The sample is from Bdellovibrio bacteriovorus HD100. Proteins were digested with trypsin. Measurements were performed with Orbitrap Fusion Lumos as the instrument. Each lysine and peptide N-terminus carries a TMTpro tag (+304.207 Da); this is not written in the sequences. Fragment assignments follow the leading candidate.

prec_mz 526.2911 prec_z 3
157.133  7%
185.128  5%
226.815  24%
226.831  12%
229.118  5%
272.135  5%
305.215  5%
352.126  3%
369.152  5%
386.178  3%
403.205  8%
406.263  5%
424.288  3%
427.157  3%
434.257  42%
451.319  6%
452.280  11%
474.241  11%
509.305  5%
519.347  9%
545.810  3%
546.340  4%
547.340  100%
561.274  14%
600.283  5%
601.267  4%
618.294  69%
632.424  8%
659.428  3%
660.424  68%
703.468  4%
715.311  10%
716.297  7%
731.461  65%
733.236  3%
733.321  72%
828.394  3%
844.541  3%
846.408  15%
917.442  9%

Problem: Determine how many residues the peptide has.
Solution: Peptide length = 12 residues.

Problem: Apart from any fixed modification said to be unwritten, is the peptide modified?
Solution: Nope.

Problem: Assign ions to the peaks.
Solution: 547.34: b2; 733.32: y7; 618.29: y6; 660.42: b3; 731.46: b4; 434.26: b1; 846.41: y8; 561.27: y5; 474.24: y4; 715.31: y7-H2O; 519.35: a2; 917.44: y9; 632.42: a3; 403.21: y3; 157.13: IA-CO internal; 716.30: y7-NH3; 600.28: y6-H2O; 185.13: IA internal; 272.14: y2-NH3; 305.22: cleaved tag; 229.12: ID internal; 406.26: a1; 703.47: a4; 601.27: y6-NH3; 386.18: y3-NH3; 828.39: y8-H2O; 844.54: b5

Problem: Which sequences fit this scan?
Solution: {"ELIAIDGSANNR": "very strong"}

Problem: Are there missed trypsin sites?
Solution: Count: 0.

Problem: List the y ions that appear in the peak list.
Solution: y3, y4, y5, y6, y7, y8 and y9.

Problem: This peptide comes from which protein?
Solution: Right handed beta helix domain-containing protein (Bd1141, Q6MNU3), residues 241 to 252.

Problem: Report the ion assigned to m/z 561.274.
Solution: m/z 561.274 corresponds to y5, i.e. the last 5 residues (SANNR), charge 1+.